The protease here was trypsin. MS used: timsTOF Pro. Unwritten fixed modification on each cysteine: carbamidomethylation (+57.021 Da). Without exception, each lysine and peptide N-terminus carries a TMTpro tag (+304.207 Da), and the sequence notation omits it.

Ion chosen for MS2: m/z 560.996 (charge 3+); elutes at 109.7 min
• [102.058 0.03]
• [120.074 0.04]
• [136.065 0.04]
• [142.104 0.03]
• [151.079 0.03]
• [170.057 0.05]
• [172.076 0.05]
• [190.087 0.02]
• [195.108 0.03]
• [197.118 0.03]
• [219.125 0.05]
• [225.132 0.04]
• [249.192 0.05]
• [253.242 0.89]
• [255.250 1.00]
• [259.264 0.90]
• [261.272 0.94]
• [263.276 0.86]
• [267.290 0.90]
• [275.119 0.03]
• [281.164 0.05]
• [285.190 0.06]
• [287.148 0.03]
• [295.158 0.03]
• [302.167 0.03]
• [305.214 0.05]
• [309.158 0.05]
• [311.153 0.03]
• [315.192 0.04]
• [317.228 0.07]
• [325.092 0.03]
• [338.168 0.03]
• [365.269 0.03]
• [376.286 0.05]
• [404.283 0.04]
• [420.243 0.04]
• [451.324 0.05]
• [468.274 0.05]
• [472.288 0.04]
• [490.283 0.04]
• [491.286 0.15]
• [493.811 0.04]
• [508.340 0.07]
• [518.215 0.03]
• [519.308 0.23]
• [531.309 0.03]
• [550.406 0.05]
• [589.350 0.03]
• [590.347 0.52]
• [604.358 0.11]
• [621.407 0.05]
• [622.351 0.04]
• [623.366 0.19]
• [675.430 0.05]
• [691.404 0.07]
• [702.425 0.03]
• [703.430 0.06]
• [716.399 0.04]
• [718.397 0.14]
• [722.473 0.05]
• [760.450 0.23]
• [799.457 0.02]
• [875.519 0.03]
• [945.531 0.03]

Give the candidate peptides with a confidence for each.
VDALGNAIDGK
Estimated probability: 0.99

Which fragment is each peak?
[(305.21, "whole tag"), (376.29, "a1"), (404.28, "b1"), (451.32, "y1"), (508.34, "y2"), (519.31, "b2"), (590.35, "b3"), (623.37, "y3"), (675.43, "a4"), (703.43, "b4"), (760.45, "b5"), (945.53, "b7")]